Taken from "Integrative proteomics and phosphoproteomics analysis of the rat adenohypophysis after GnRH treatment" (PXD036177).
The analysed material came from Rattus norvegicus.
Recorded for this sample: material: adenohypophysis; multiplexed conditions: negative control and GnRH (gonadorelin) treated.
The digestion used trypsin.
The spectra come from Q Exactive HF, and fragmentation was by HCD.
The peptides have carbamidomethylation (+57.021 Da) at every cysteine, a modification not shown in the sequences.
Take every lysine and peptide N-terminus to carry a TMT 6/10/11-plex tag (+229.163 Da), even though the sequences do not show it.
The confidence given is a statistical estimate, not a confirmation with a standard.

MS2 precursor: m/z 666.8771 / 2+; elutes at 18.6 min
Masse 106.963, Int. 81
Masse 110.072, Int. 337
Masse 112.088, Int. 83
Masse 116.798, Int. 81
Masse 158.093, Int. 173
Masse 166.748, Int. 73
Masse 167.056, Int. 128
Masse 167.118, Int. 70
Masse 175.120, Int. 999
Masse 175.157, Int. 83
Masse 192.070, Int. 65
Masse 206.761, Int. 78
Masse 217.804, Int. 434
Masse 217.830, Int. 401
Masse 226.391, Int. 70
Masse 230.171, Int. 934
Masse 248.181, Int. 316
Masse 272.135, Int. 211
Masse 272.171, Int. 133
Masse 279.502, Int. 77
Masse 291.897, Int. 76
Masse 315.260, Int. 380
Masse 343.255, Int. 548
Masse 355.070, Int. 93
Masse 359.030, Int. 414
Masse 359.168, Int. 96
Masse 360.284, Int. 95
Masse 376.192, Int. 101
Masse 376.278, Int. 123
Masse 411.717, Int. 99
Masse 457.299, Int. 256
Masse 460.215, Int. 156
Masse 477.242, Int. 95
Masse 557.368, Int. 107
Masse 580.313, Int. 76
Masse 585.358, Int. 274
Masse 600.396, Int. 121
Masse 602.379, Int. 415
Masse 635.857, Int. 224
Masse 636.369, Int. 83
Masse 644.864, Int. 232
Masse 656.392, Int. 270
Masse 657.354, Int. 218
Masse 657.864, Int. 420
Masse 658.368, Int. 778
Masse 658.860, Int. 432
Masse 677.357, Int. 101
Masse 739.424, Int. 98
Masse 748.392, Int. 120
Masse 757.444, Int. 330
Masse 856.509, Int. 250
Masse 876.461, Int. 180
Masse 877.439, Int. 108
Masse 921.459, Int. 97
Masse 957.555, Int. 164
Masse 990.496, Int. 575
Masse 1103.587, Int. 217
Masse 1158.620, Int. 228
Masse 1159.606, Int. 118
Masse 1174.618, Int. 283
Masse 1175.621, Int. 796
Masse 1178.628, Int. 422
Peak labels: y1 175.120 | y3 376.192 | y4 477.242 | y6 677.357 | y7 748.392 | y8 876.461 | y9 990.496 | b1 343.255 | b2 457.299 | b3 585.358 | b4 656.392 | b5 757.444 | b6 856.509 | b7 957.555 | b9 1158.620 | y1-NH3 158.093 | y2-NH3 272.135 | y3-NH3 359.168 | y4-NH3 460.215 | b5-H2O 739.424 | a1 315.260 | a3 557.368 | precursor-H2O(2+) 657.864 | precursor-NH3(2+) 658.368 | R-NH3 immonium 112.088 | whole tag 230.171
Putative peptide: LNQATVTSNR (99%)
Error: +2.7 ppm; Bond coverage: 8 of 9; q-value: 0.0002; Observed mass: 1331.740 Da